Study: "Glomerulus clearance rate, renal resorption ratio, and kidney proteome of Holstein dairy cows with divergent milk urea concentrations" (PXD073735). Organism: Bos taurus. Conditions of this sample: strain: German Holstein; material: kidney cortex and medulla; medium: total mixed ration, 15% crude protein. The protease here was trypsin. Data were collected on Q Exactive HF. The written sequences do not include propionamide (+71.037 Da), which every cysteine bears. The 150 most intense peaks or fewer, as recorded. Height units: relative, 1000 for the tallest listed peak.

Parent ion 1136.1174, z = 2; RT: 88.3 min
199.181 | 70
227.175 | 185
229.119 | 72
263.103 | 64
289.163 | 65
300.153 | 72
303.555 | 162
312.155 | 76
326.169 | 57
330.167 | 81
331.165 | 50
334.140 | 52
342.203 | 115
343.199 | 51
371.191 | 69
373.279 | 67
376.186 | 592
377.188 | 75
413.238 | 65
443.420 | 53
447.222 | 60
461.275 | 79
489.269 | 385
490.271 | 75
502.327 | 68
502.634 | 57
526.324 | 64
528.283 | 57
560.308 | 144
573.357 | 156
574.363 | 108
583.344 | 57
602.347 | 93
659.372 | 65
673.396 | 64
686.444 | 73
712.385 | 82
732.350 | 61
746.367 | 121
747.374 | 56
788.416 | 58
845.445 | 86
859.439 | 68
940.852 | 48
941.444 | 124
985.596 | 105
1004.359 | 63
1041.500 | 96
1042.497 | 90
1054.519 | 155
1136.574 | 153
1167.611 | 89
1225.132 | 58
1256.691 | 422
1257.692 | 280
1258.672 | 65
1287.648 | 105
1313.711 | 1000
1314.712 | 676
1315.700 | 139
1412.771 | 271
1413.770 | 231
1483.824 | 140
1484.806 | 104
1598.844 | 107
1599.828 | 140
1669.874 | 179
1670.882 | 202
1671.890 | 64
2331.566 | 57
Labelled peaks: y3+ +LLK 373.279, y4+ +E 502.327, y5+ +A 573.357, y6+ +L 686.444, y9+ +GEL 985.596, y11+ +PC 1256.691, y12+ +G 1313.711, y13+ +V 1412.771, y14+ +A 1483.824, y15+ +D 1598.844, y16+ +A 1669.874, b2+ +FD 263.103, b3+ +I 376.186, b4+ +L 489.269, b5+ +I 602.347, b6+ +A 673.396, b7+ +D 788.416, b8+ +A 859.439, a4+ 461.275, a5+ 574.363, int(IL-CO) 199.181, int(IL) 227.175, int(DI) 229.119, int(IAD) 300.153, int(DIL) 342.203, int(IADA) 371.191, int(LIAD) 413.238, b3+ 13C 377.188, b4+ 13C 490.271, y11+ 13C 1257.692, y12+ 13C 1314.712, y13+ 13C 1413.770, y16+ 13C 1670.882, y16+ 13C2 1671.890
Peptide: FDILIADAVGPCGELLAELLK
Conf.: very strong, 99%
Molecular formula: C104H171N23O31S
Calculated mass: 2270.2232 Da
Bond coverage: 14 of 20
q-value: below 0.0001
Precursor neutral mass: 2270.220 Da
Order taken from the database: F1-D2, P11-C12, G13-L15, L19-K21